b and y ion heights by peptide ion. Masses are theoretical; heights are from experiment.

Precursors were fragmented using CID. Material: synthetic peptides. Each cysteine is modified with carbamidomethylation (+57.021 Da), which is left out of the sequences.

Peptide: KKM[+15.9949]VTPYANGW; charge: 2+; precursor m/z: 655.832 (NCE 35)
    205.097 : 11 y1
    257.197 : 4 b2
    262.119 : 15 y2
    376.162 : 9 y3
    404.233 : 4 b3
    432.736 : 4 b7^2
    447.199 : 6 y4
    468.255 : 9 b8^2
    503.301 : 32 b4
    525.276 : 45 b9^2
    553.787 : 64 b10^2
    591.784 : 6 y10^2
    604.349 : 77 b5
    610.262 : 9 y5
    701.401 : 4 b6
    707.315 : 100 y6
    808.362 : 47 y7
    864.465 : 28 b7
    907.431 : 4 y8
    935.502 : 34 b8
    1049.545 : 13 b9
    1054.466 : 4 y9
    1106.566 : 17 b10
    1182.561 : 9 y10

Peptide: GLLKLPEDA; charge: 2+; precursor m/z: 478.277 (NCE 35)
    171.113 : 28 b2
    205.082 : 26 y2
    206.650 : 2 b4^2
    284.197 : 25 b3
    334.124 : 2 y3
    376.239 : 2 b7^2
    393.224 : 34 y7^2
    412.292 : 25 b4
    431.177 : 54 y4
    433.753 : 76 b8^2
    449.766 : 12 y8^2
    525.376 : 49 b5
    544.261 : 43 y5
    622.429 : 6 b6
    672.356 : 55 y6
    751.471 : 49 b7
    785.440 : 100 y7
    866.498 : 17 b8

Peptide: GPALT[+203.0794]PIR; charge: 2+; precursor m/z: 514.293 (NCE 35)
    155.081 : 7 b2
    175.119 : 20 y1
    226.119 : 24 b3
    288.203 : 2 y2
    339.203 : 56 b4
    345.195 : 4 y4^2
    385.256 : 100 y3
    401.737 : 13 y5^2
    437.256 : 22 y6^2
    485.782 : 3 y7^2
    643.330 : 11 b5
    689.383 : 52 y4
    740.383 : 4 b6
    802.467 : 18 y5
    853.467 : 16 b7
    873.504 : 12 y6

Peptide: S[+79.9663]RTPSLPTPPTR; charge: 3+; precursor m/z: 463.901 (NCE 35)
    175.119 : 3 y1
    187.113 : 2 y3^2
    235.640 : 10 y4^2
    276.167 : 5 y2
    286.164 : 1 y5^2
    305.123 : 2 b5^2
    324.107 : 1 b2
    334.690 : 100 y6^2
    361.665 : 12 b6^2
    373.219 : 10 y3
    391.232 : 4 y7^2
    410.192 : 4 b7^2
    425.154 : 41 b3
    470.272 : 20 y4
    483.274 : 1 y9^2
    509.242 : 3 b9^2
    522.207 : 2 b4
    533.798 : 1 y10^2
    557.768 : 2 b10^2
    571.320 : 3 y5
    608.292 : 1 b11^2
    609.239 : 11 b5
    611.849 : 18 y11^2
    668.373 : 15 y6
    722.323 : 59 b6
    920.424 : 2 b8

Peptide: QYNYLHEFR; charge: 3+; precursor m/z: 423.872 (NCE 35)
    294.648 : 67 y4^2
    322.187 : 17 y2
    351.190 : 100 y5^2
    432.722 : 67 y6^2
    451.230 : 33 y3
    489.743 : 100 y7^2
    571.275 : 17 y8^2
    588.289 : 33 y4

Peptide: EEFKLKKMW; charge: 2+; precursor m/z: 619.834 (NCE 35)
    205.097 : 19 y1
    259.092 : 6 b2
    336.138 : 16 y2
    388.221 : 6 b6^2
    452.269 : 3 b7^2
    464.233 : 16 y3
    490.791 : 74 y7^2
    517.789 : 45 b8^2
    534.256 : 6 b4
    555.312 : 19 y8^2
    592.328 : 100 y4
    647.340 : 10 b5
    705.412 : 26 y5
    775.435 : 6 b6
    833.507 : 13 y6
    903.530 : 13 b7
    980.575 : 10 y7
    1034.570 : 16 b8

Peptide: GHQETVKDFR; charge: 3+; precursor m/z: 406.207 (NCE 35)
    175.119 : 3 y1
    195.088 : 53 b2
    277.122 : 2 b5^2
    283.158 : 14 y4^2
    322.187 : 50 y2
    323.146 : 17 b3
    332.692 : 7 y5^2
    383.216 : 19 y6^2
    390.704 : 3 b7^2
    437.214 : 43 y3
    448.217 : 31 b8^2
    452.189 : 10 b4
    511.767 : 100 y8^2
    553.237 : 9 b5
    565.309 : 33 y4
    652.305 : 9 b6
    664.378 : 3 y5
    765.425 : 3 y6

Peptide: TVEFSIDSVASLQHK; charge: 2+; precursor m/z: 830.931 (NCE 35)
    284.172 : 5 y2
    330.166 : 9 b3
    412.230 : 8 y3
    477.234 : 13 b4
    492.759 : 2 y9^2
    525.314 : 13 y4
    549.301 : 2 y10^2
    564.266 : 5 b5
    592.817 : 11 y11^2
    612.346 : 49 y5
    666.351 : 47 y12^2
    677.350 : 3 b6
    683.383 : 76 y6
    730.873 : 80 y13^2
    757.878 : 2 b14^2
    780.407 : 6 y14^2
    782.452 : 31 y7
    792.377 : 18 b7
    869.484 : 70 y8
    879.409 : 5 b8
    978.478 : 4 b9
    984.511 : 100 y9
    1049.515 : 8 b10
    1097.595 : 38 y10
    1136.547 : 3 b11
    1184.627 : 60 y11
    1249.631 : 2 b12
    1331.695 : 25 y12
    1377.690 : 3 b13
    1460.738 : 17 y13
    1514.749 : 9 b14

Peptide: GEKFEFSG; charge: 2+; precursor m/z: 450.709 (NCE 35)
    163.071 : 22 y2
    187.071 : 14 b2
    310.140 : 24 y3
    315.166 : 4 b3
    369.676 : 4 b6^2
    413.193 : 100 b7^2
    422.198 : 3 y7^2
    439.182 : 5 y4
    462.235 : 5 b4
    586.251 : 14 y5
    591.277 : 33 b5
    714.346 : 39 y6
    738.346 : 53 b6
    825.378 : 3 b7

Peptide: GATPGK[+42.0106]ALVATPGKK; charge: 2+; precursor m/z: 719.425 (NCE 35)
    230.114 : 1 b3
    327.166 : 1 b4
    384.188 : 1 b5
    429.282 : 15 y4
    527.835 : 2 y10^2
    530.330 : 8 y5
    554.293 : 3 b6
    556.345 : 3 y11^2
    582.325 : 2 b13^2
    601.367 : 9 y6
    604.872 : 100 y12^2
    625.330 : 3 b7
    646.372 : 7 b14^2
    655.396 : 24 y13^2
    690.914 : 2 y14^2
    700.435 : 10 y7
    738.414 : 2 b8
    813.519 : 7 y8
    837.483 : 4 b9
    884.556 : 14 y9
    908.520 : 5 b10
    1009.568 : 5 b11
    1054.662 : 3 y10
    1111.683 : 6 y11
    1208.736 : 11 y12
    1291.737 : 4 b14
    1309.784 : 2 y13

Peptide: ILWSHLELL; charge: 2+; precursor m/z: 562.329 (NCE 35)
    227.175 : 12 b2
    245.186 : 28 y2
    319.176 : 3 b5^2
    413.255 : 3 b3
    440.240 : 25 b7^2
    449.245 : 9 y7^2
    487.313 : 22 y4
    496.782 : 100 b8^2
    500.287 : 3 b4
    505.787 : 25 y8^2
    750.430 : 3 b6
    879.472 : 47 b7
    897.483 : 25 y7
    992.556 : 19 b8
    1010.567 : 6 y8

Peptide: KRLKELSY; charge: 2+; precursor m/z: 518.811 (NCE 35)
    182.081 : 12 y1
    263.695 : 2 b4^2
    269.113 : 28 y2
    285.203 : 6 b2
    320.171 : 2 y5^2
    328.216 : 3 b5^2
    376.713 : 11 y6^2
    382.197 : 4 y3
    384.758 : 38 b6^2
    398.287 : 5 b3
    428.274 : 100 b7^2
    454.764 : 7 y7^2
    526.382 : 19 b4
    639.335 : 5 y5
    655.425 : 24 b5
    752.419 : 8 y6
    768.509 : 41 b6
    855.541 : 3 b7
    908.520 : 4 y7

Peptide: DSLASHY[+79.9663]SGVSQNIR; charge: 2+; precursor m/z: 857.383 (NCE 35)
    288.203 : 8 y2
    316.150 : 3 b3
    387.187 : 4 b4
    402.246 : 4 y3
    427.658 : 1 b7^2
    471.174 : 3 b8^2
    474.219 : 1 b5
    499.684 : 3 b9^2
    530.305 : 11 y4
    552.248 : 4 y9^2
    592.735 : 12 b11^2
    611.278 : 16 b6
    617.337 : 72 y5
    620.777 : 38 y10^2
    656.764 : 2 b12^2
    664.293 : 46 y11^2
    699.812 : 33 y12^2
    713.785 : 4 b13^2
    716.405 : 15 y6
    756.354 : 36 y13^2
    770.327 : 3 b14^2
    773.426 : 41 y7
    799.870 : 100 y14^2
    860.458 : 20 y8
    941.340 : 12 b8
    998.362 : 7 b9
    1097.430 : 52 b10
    1103.488 : 85 y9
    1184.462 : 7 b11
    1240.547 : 31 y10
    1312.521 : 4 b12
    1327.579 : 34 y11
    1398.616 : 6 y12
    1426.563 : 7 b13
    1511.700 : 2 y13
    1539.648 : 16 b14